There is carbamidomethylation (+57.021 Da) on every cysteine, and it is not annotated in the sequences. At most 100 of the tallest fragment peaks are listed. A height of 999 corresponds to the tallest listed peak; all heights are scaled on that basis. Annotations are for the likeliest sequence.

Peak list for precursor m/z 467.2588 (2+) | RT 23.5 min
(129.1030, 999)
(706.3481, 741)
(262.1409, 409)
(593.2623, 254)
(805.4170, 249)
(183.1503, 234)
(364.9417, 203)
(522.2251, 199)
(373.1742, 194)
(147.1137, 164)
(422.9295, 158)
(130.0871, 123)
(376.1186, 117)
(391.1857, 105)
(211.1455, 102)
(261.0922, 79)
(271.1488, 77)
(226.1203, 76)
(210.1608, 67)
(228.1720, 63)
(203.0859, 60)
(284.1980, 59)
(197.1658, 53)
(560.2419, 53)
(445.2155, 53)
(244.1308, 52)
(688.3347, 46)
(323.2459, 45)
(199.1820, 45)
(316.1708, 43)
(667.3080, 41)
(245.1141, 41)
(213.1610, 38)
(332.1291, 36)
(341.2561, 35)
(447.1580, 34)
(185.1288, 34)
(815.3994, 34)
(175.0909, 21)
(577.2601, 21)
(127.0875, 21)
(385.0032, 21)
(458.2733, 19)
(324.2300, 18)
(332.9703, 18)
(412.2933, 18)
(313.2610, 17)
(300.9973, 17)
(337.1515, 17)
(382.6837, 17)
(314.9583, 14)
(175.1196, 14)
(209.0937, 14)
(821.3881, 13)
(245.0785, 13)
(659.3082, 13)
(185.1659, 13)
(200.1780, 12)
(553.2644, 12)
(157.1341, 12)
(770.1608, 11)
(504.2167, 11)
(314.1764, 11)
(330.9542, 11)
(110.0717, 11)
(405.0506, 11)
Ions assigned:
147.11 → y1 +K
262.14 → y2 +D
391.19 → y3 +E
522.23 → y4 +M
593.26 → y5 +A
706.35 → y6 +L
805.42 → y7 +V
228.17 → b2 +KV
341.26 → b3 +L
412.29 → b4 +A
129.10 → y1-H2O
130.09 → y1-NH3
244.13 → y2-H2O
245.11 → y2-NH3
373.17 → y3-H2O
504.22 → y4-H2O
688.33 → y6-H2O
210.16 → b2-H2O
211.15 → b2-NH3
323.25 → b3-H2O
324.23 → b3-NH3
200.18 → a2
313.26 → a3
157.13 → int(LA-CO)
175.09 → int(AM-CO)
185.13 → int(LA)
185.17 → int(VL-CO)
203.09 → int(AM)
213.16 → int(VL)
245.08 → int(ED)
261.09 → int(ME)
284.20 → int(VLA)
316.17 → int(LAM)
332.13 → int(AME)
376.12 → int(MED)
445.22 → int(LAME)
447.16 → int(AMED)
Leading candidate: KVLAMEDK (prob. 0.99)
Monoisotopic mass: 932.5001 Da | Intensity explained: 78% | From protein: Angiopoietin-2 (ANGPT2, O15123) | Location: 194-201 | Taxon: Homo sapiens

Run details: In terms of species, the sample is from Homo sapiens. Digestion enzyme: trypsin. Note that fragmentation was by HCD.